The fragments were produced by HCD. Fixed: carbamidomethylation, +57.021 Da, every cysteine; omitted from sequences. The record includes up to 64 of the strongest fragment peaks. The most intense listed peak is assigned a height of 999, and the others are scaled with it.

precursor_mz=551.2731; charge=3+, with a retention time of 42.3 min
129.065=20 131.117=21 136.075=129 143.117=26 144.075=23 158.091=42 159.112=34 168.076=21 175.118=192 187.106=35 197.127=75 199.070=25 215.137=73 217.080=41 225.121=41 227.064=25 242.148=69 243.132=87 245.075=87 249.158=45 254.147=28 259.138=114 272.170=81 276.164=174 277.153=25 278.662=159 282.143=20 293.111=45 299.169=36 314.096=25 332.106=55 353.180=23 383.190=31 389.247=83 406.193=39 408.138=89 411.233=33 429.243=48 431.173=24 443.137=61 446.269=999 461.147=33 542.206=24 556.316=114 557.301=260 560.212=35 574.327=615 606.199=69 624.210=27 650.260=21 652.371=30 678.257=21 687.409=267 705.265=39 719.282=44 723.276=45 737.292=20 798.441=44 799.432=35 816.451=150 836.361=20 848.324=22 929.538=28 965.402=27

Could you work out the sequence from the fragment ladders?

For the precursor at m/z 551.2731 in charge state 3+, the neutral mass is 1650.797 Da.

y series, reading in from the C-terminus, initial value water plus a proton (19.018):
y1 175.118: +156.100 = R
y2 276.164: +101.046 = T
y3 389.247: +113.083 = L/I
y4 446.269: +57.022 = G
y5 574.327: +128.058 = Q
y6 687.409: +113.082 = L/I
y7 816.451: +129.042 = E
y8 929.538: +113.087 = L/I
The last y ion falls 722.27 short of MH+, which corresponds to a stretch that the mass alone does not identify

From the N-terminus, the b series, with one proton (1.007) as its origin:
b? 187.106: +186.099 = maybe W, or S + V; order not shown
b? 431.173: +244.067 = maybe D + E; order not shown
b? 560.212: +129.039 = E
b? 723.276: +163.064 = Y
b? 836.361: +113.085 = L/I
b? 965.402: +129.041 = E

Putting the steps together: (186.099 Da)(244.067 Da)EYLELQGLTR. This is not a full sequence. Leu and Ile weigh the same, so both are written L.

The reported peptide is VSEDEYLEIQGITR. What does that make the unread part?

VS accounts for the 186.099 gap (calc. 186.100).
ED accounts for the 244.067 gap (calc. 244.070).
The whole peptide comes to 1650.810 Da, against 1650.797 measured.

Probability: 99%
Peaks accounted for:
136.075 → Imm-Y
158.091 → y1-17
159.112 → a2
175.118 → y1
187.106 → b2
197.127 → IT-18 internal
199.070 → SE-18 internal
215.137 → IT internal
217.080 → SE internal
225.121 → LE-18 internal
227.064 → ED-18 internal
242.148 → IQ internal
243.132 → LE internal
245.075 → ED internal
249.158 → YL-28 internal
259.138 → y2-17
276.164 → y2
277.153 → YL internal
278.662 → y5-18^2
293.111 → EY internal
299.169 → IQG internal
314.096 → SED-18 internal
332.106 → SED internal
389.247 → y3
406.193 → EYL internal
408.138 → DEY internal
429.243 → y4-17
431.173 → b4
446.269 → y4
461.147 → SEDE internal
542.206 → b5-18
556.316 → y5-18
557.301 → y5-17
560.212 → b5
574.327 → y5
687.409 → y6
705.265 → b6-18
723.276 → b6
798.441 → y7-18
799.432 → y7-17
816.451 → y7
836.361 → b7
929.538 → y8
965.402 → b8